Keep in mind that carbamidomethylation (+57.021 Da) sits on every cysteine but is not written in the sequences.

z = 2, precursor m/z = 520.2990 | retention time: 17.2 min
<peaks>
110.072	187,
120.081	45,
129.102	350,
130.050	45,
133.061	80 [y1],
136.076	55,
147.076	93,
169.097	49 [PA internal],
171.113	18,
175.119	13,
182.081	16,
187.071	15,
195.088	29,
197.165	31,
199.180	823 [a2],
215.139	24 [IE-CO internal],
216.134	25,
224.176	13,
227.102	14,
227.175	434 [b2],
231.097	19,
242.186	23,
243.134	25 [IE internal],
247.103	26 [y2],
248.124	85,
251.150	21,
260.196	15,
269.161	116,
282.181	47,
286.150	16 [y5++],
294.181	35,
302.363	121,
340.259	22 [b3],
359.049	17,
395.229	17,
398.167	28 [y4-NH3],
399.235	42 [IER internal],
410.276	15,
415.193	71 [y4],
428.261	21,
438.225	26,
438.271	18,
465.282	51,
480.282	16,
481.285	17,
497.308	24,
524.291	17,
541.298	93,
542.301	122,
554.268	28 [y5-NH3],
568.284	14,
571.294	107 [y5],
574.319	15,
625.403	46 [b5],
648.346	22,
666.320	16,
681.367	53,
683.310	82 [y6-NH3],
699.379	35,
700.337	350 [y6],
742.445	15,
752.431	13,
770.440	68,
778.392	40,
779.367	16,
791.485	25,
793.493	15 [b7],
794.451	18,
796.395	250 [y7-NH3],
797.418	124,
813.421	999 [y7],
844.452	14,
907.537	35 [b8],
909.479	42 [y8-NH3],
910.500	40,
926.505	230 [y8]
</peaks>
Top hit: ILIERPANN (99%)
Chemical formula: C45H78N14O14; Monoisotopic mass: 1038.5822 Da; Precursor error: +1.2 ppm; Cleavages seen: 7 of 8; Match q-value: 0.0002; Precursor neutral mass: 1038.583 Da; Peptide ends: one end was not made by the enzyme; Order not shown by the fragments: P6-A7

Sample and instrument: The biological source of the sample is Legionella pneumophila. The proteins were cleaved with trypsin. Precursors were fragmented using HCD; instrument: Q Exactive.